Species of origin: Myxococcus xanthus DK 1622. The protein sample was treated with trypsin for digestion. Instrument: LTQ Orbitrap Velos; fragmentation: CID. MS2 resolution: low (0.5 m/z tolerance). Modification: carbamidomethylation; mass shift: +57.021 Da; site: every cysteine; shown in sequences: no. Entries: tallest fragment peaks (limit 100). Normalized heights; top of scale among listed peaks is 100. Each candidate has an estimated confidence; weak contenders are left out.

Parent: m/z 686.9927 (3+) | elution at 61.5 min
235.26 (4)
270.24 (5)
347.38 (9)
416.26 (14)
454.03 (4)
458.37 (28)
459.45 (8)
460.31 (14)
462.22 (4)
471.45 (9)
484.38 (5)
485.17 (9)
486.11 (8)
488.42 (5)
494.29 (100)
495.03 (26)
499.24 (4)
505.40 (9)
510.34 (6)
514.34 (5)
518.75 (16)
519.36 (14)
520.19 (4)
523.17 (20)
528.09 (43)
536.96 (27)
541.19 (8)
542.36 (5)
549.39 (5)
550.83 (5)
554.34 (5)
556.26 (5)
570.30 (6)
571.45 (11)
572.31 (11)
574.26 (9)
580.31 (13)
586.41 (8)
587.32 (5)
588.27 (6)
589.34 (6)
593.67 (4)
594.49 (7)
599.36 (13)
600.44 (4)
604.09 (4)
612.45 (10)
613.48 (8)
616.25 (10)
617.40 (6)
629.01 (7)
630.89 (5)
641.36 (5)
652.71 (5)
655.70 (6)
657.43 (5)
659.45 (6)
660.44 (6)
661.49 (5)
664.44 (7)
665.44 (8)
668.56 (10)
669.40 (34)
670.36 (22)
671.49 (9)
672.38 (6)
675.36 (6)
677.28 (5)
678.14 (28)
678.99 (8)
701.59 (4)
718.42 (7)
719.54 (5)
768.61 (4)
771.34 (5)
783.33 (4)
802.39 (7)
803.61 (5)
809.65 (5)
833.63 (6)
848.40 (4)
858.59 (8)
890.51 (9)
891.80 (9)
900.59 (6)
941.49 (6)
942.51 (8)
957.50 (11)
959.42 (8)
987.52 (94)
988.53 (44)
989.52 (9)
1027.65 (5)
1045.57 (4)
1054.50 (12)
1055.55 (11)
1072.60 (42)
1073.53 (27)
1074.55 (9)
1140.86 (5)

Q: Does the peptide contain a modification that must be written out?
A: No modifications to list.

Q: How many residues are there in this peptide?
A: The peptide is 19 residues long.

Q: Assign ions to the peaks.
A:
m/z 347.38: y3
m/z 460.31: y4
m/z 471.45: b3 or b8-H2O²⁺
m/z 494.29: y10²⁺
m/z 528.09: b9-H2O²⁺
m/z 536.96: b9²⁺
m/z 550.83: y11²⁺
m/z 574.26: y5
m/z 599.36: b4
m/z 600.44: b4 iso1
m/z 718.42: y7
m/z 771.34: b6
m/z 858.59: b7
m/z 890.51: y9
m/z 941.49: b8-H2O
m/z 959.42: b8
m/z 987.52: y10
m/z 988.53: y10 iso1
m/z 1054.50: b9-H2O
m/z 1072.60: b9
m/z 1073.53: b9 iso1

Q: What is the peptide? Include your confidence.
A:
1) WFHQTASTLPGDGSNLGDR - firm

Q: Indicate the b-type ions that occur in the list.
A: b4, b6, b7, b8 and b9.

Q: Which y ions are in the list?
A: y3, y4, y5, y7, y9, y10 and y11.

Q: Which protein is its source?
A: TonB-dependent transporter Oar (oar, P38370), residues 444 to 462; number of other genes with the same peptide: 2.

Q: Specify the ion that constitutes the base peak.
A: m/z 494.29, ion y10²⁺, the last 10 residues (PGDGSNLGDR), charge 2+.